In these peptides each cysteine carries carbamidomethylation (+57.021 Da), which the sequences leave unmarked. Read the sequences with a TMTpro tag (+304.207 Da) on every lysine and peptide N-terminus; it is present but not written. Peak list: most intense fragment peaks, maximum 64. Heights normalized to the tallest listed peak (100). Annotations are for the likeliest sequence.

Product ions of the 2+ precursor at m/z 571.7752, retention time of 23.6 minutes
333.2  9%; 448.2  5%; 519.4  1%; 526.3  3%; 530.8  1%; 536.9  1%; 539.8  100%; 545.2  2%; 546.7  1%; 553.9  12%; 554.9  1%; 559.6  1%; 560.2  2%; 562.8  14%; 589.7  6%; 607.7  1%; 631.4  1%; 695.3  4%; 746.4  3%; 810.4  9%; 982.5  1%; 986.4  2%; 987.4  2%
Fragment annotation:
y3 333.2
y4 448.2
b4 695.3
b5 810.4
parent-H2O²⁺ 562.8
Best candidate: GM[Oxidation]ADDTGR
Confidence: 65%
Competing matches: M[Oxidation]AGDDSAR, probability 25%
More than one peptide fits the precursor and some of the fragments.
Precursor neutral mass: 1141.536 Da

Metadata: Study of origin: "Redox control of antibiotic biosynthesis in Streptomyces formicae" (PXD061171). The sample was prepared from Streptomyces formicae. For digestion, trypsin was used. Fragment spectra were generated by CID and measured on Orbitrap Eclipse. Fragments were measured at unit resolution, so match them within 0.5 m/z.